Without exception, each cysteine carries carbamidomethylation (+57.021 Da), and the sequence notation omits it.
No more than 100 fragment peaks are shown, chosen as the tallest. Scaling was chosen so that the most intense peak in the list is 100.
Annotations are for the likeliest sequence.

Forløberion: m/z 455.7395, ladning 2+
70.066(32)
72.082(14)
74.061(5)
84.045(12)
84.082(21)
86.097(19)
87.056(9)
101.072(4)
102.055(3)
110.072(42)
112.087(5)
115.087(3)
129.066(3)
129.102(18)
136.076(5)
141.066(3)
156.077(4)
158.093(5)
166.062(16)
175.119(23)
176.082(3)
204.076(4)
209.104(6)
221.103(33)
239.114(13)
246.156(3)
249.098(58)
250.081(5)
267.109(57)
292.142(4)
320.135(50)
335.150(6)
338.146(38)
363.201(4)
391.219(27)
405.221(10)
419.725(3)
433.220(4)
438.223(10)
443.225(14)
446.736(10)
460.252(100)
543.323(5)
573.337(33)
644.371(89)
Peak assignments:
| m/z | ion |
|---|---|
| 175.119 | y1+ +R |
| 363.201 | y3+ +ST |
| 460.252 | y4+ +P |
| 573.337 | y5+ +L |
| 644.371 | y6+ +A |
| 391.219 | y7++ +H |
| 267.109 | b2+ +EH |
| 338.146 | b3+ +A |
| 158.093 | y1-NH3+ |
| 443.225 | y4-NH3+ |
| 249.098 | b2-H2O+ |
| 320.135 | b3-H2O+ |
| 433.220 | b4-H2O+ |
| 102.055 | a1+ |
| 239.114 | a2+ |
| 446.736 | prec-H2O++ |
| 209.104 | int(HA) |
| 70.066 | Imm-P |
| 74.061 | Imm-T |
| 84.045 | Imm-E-H2O |
| 86.097 | Imm-L/I |
| 110.072 | Imm-H |
| 112.087 | Imm-R-NH3 |
First choice: EHALPSTR
Assignment confidence: secure
Chemical formula: C38H63N13O13
Precursor error: -2.6 ppm
Matched intensity: 78%
Backbone bonds with an ion: 6 of 7
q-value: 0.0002
From protein: DUF962 domain-containing protein (MXAN_7064, Q1CWP6)
Protein's organism: Myxococcus xanthus
Order not shown by the fragments: S6-T7

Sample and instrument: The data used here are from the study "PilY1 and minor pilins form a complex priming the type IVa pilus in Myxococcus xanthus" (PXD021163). Organism(s): Myxococcus xanthus DK 1622. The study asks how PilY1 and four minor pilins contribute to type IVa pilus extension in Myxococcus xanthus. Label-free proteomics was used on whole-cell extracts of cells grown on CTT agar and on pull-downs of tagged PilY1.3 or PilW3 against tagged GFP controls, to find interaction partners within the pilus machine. The sample: strain: DK1622 derivative. The enzyme used for digestion was trypsin. The data come from Q Exactive.